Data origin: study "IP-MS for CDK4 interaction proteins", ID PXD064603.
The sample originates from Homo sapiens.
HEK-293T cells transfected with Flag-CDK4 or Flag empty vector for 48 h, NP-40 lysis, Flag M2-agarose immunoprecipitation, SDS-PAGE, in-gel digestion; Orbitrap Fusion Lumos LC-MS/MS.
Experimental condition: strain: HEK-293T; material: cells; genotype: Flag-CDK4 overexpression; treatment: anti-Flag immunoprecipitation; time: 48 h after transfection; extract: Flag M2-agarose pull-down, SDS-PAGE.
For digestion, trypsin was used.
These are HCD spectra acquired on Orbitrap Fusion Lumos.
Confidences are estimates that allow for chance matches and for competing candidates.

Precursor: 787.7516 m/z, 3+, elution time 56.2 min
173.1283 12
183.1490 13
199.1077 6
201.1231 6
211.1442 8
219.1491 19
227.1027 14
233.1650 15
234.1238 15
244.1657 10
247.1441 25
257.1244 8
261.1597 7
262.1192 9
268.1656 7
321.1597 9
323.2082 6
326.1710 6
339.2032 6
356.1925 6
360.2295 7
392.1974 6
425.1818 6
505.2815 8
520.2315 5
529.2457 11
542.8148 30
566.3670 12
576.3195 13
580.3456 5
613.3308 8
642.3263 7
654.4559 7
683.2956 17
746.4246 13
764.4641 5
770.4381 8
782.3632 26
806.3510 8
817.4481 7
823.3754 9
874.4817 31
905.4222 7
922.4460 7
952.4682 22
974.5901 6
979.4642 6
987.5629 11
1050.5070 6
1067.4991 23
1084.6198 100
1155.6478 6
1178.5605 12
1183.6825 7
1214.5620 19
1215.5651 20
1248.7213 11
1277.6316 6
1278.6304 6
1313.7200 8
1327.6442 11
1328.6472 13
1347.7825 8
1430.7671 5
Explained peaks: y11 = 1084.6198 | y9 = 874.4817 | y11^2+ = 542.8148 | a2 = 234.1238 | internal PL-CO = 183.1490 | y5 = 576.3195 | y7 = 746.4246 | b12 = 1178.5605 | y10 = 987.5629 | b2 = 262.1192 | y2 = 321.1597 | b8 = 823.3754 | b8-NH3 = 806.3510 | internal PL = 211.1442 | internal GAQ = 257.1244 | y4 = 505.2815 | b9 = 922.4460 | b9-NH3 = 905.4222 | y12 = 1183.6825 | internal PLG = 268.1656 | internal VGAQ = 356.1925 | b13 M+1 = 1278.6304 | b3 = 425.1818 | b11 = 1050.5070 | b13 = 1277.6316 | internal PLGA = 339.2032 | y3 = 392.1974 | b10 = 979.4642
Shortlist: {"NFYGGNGIVGAQVPLGAGIALAC[Propionamide]K": "favoured, 75%"}
Precursor neutral mass: 2360.233 Da